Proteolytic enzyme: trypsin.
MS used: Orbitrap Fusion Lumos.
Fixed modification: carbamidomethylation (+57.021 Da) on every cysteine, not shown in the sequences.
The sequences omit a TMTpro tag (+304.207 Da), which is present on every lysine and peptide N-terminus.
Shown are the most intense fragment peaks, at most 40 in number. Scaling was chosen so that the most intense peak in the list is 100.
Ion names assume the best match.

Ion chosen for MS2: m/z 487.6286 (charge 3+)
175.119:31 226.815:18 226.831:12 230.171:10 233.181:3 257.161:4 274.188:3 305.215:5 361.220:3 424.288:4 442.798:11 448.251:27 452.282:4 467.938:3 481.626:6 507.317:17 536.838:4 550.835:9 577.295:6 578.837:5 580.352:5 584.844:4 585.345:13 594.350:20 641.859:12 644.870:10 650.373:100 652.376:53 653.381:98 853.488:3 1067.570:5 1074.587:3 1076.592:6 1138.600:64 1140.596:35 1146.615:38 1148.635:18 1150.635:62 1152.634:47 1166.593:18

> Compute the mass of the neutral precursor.
It comes to 1459.864 Da, via (m/z − 1.00728) × 3.

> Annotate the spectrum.
175.119 y1 | 274.188 y2 | 361.220 y3 | 448.251 y4 | 577.295 y5 | 452.282 b1 | 442.798 b2 2+ | 507.317 b3 2+ | 550.835 b4 2+ | 594.350 b5 2+ | 257.161 y2-NH3 | 585.345 b5-H2O 2+ | 424.288 a1 | 481.626 p-H2O 3+ | 305.215 cleaved tag

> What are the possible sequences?
1. FKESSVR [high, 99%]

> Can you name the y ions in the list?
y1, y2, y3, y4 and y5.

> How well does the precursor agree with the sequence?
The calculated m/z is 487.6287, so the error is -0.3 ppm.